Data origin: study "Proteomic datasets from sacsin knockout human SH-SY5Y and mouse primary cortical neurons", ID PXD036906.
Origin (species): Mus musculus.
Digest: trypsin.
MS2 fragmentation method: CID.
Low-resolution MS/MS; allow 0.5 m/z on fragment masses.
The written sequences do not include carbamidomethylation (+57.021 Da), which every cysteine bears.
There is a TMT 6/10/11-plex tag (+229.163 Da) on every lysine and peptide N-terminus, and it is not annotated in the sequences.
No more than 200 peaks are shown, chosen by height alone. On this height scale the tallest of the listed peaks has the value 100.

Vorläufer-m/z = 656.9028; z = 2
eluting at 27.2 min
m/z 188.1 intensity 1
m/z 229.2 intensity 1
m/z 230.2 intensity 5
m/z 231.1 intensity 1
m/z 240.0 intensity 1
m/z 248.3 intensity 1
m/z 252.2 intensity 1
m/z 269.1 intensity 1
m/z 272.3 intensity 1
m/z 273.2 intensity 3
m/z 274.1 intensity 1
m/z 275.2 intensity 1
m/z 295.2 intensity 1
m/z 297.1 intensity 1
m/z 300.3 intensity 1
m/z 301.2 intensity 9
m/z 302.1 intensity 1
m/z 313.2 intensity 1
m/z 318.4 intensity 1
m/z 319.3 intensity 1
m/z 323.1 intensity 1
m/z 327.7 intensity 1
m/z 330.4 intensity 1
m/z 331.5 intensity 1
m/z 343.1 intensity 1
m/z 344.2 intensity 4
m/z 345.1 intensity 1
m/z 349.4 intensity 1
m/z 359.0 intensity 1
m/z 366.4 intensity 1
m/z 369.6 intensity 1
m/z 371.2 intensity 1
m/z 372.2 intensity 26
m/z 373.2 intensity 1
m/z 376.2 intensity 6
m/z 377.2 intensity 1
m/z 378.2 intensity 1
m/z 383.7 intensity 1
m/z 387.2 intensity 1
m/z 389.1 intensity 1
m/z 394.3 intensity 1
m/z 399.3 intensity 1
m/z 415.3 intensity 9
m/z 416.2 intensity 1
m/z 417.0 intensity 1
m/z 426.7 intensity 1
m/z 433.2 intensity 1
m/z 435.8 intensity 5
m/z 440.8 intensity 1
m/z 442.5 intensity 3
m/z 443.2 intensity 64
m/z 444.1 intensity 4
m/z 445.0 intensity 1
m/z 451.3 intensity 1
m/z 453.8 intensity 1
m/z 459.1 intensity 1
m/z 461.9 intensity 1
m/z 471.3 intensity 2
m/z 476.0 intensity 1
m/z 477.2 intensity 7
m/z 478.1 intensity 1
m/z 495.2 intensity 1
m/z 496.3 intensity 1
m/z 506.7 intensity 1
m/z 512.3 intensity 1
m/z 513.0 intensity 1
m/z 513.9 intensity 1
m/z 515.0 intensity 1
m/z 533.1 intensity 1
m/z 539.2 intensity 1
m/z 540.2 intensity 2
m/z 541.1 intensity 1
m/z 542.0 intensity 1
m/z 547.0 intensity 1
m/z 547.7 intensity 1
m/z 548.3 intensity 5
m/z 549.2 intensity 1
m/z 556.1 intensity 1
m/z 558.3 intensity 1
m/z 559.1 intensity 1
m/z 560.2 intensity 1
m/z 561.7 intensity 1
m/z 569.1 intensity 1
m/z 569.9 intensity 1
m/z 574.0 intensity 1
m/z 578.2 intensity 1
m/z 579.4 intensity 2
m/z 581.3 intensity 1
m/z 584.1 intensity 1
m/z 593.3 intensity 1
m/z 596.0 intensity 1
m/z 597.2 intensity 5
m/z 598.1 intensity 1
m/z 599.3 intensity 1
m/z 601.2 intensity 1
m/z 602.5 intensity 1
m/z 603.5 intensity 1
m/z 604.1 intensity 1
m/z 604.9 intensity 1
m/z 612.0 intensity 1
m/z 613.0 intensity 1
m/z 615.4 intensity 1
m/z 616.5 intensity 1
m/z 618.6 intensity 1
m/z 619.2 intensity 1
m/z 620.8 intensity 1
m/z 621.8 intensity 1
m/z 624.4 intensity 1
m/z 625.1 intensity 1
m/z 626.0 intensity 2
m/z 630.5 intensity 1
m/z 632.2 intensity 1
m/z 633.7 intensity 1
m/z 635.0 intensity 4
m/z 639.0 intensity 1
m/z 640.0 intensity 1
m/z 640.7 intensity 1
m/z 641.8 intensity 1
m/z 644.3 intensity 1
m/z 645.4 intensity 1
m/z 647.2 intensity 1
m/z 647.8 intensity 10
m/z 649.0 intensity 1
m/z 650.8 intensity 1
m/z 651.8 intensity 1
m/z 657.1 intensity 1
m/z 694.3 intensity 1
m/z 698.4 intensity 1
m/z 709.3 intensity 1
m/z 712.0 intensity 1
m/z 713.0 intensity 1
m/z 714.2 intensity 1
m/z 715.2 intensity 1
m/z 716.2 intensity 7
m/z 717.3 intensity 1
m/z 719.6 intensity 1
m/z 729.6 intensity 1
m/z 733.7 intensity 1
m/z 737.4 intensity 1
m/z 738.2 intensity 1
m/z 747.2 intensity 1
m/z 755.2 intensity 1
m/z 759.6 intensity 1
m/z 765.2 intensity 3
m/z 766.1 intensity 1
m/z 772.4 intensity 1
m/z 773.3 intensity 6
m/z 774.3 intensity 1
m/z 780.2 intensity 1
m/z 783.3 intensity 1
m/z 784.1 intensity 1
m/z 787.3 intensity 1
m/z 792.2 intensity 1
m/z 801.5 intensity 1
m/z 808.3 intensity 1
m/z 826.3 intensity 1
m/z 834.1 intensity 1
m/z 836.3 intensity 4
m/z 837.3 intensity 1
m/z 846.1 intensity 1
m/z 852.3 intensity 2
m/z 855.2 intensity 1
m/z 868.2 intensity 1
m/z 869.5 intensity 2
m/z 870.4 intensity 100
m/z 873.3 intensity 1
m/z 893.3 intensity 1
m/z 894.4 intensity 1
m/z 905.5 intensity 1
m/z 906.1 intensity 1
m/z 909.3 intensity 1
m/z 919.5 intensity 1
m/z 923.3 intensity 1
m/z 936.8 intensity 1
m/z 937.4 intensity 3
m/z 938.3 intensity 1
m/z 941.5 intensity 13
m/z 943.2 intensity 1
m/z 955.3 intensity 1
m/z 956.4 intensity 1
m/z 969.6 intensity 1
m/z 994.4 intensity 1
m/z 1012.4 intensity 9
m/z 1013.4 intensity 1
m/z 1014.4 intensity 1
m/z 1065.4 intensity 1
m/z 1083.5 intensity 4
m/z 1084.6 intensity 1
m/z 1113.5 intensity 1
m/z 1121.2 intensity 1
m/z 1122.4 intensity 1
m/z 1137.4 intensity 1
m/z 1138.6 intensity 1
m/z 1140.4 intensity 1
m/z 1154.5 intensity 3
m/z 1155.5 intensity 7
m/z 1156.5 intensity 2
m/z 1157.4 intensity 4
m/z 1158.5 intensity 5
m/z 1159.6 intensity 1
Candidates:
1. AAAPGPAATK	secure, 99%
PTMs: only the fixed ones
Elemental formula: C53[13C]8H103N13[15N]2O16
Theoretical neutral mass: 1311.7916 Da
Bond coverage: 8 of 9
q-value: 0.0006
Species: Mus musculus
Measured neutral mass: 1311.791 Da
Cleavage: one end was not made by the enzyme
Residues whose order the peaks leave open: P6-A7
Marked peaks:
273.2 → a1
301.2 → b1
344.2 → a2
372.2 → b2
373.2 → b2 iso1
376.2 → y1
377.2 → y1 iso1
415.3 → a3
435.8 → y7^2
443.2 → b3
444.1 → b3 iso1
471.3 → y8^2
477.2 → y2
478.1 → y2 iso1
548.3 → y3
549.2 → y3 iso1
579.4 → b5-18
597.2 → b5
598.1 → b5 iso1
647.8 → prec-18^2
716.2 → y5
717.3 → y5 iso1
765.2 → b7
766.1 → b7 iso1
773.3 → y6
774.3 → y6 iso1
836.3 → b8
837.3 → b8 iso1
870.4 → y7
937.4 → b9
938.3 → b9 iso1
941.5 → y8
1012.4 → y9
1013.4 → y9 iso1